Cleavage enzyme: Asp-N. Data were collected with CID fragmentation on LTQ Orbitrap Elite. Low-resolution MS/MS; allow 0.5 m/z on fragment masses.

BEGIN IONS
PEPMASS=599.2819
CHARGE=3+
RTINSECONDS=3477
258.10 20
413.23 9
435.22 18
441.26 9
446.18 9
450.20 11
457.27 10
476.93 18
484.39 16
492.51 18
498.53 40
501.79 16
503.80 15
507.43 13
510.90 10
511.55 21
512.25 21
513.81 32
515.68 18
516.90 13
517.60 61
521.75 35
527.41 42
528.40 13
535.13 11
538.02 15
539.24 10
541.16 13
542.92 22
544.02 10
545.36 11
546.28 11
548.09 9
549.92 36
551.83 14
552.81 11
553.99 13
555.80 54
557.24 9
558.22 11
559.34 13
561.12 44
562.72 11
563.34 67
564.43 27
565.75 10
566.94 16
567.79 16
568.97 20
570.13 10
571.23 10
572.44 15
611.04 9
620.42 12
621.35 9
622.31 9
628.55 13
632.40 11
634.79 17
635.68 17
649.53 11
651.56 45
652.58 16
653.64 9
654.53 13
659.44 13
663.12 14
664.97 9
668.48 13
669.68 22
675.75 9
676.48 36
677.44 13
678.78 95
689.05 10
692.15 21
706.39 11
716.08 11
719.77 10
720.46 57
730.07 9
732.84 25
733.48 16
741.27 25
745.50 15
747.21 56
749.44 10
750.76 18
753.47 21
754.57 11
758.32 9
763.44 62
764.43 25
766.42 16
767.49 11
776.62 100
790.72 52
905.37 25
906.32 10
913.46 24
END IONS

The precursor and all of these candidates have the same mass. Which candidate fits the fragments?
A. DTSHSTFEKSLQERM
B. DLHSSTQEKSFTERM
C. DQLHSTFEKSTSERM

DTSHSTFEKSLQERM, option A.

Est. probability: 0.99
Identified fragments:
mz,ion
435.22,y3
441.26,b4
498.53,y12³⁺
510.90,y8²⁺
517.60,b9²⁺
527.41,y13³⁺
549.92,b14³⁺
561.12,b10²⁺ or y14³⁺
563.34,y4
564.43,y4+i
676.48,y5
677.44,y5+i
678.78,y11²⁺
747.21,y12²⁺
763.44,y6
764.43,y6+i
790.72,y13²⁺
905.37,b8
906.32,b8+i